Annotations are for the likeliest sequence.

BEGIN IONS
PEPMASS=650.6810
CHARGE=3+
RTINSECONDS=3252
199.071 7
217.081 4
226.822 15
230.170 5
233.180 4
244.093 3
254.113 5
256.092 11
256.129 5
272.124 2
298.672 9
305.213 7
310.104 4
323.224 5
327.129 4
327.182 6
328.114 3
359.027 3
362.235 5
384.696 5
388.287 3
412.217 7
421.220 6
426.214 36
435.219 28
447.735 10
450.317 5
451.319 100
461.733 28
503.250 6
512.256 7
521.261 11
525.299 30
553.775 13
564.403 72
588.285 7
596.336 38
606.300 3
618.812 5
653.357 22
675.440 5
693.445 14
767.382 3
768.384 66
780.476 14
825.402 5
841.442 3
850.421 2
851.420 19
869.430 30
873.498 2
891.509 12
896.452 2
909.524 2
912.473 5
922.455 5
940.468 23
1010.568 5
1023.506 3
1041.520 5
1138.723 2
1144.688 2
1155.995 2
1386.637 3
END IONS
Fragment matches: y1 = 451.319, y2 = 564.403, y3 = 693.445, y4 = 780.476, y5 = 909.524, y6 = 1010.568, b1 = 362.235, b2 = 525.299, b3 = 596.336, b4 = 653.357, b5 = 768.384, b6 = 869.430, b7 = 940.468, b8 = 1041.520, b11 = 1386.637, y3-18 = 675.440, y5-18 = 891.509, b6-18 = 851.420, b7-18 = 922.455, b8-18 = 1023.506, a6 = 841.442, a7 = 912.473, int. DT-18 = 199.071, int. DT = 217.081, int. AGD = 244.093, cleaved tag = 305.213
What it could be:
* [TMTpro]-GYAGDTATT[Formyl]SEIK[TMTpro] (90%)
Modifications: a TMTpro tag on the N-terminus, formylation on T9 and a TMTpro tag on K13 | Molecular formula: C72[13C]14H138N16[15N]4O30 | Calculated mass: 1949.0239 Da | Intensity explained: 64% | Backbone bonds with an ion: 12 of 12 | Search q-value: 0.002 | Observed mass: 1949.021 Da | Residues the ladder does not order: none

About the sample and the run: Protein digestion was performed with trypsin. Spectra were acquired on Orbitrap Fusion Lumos.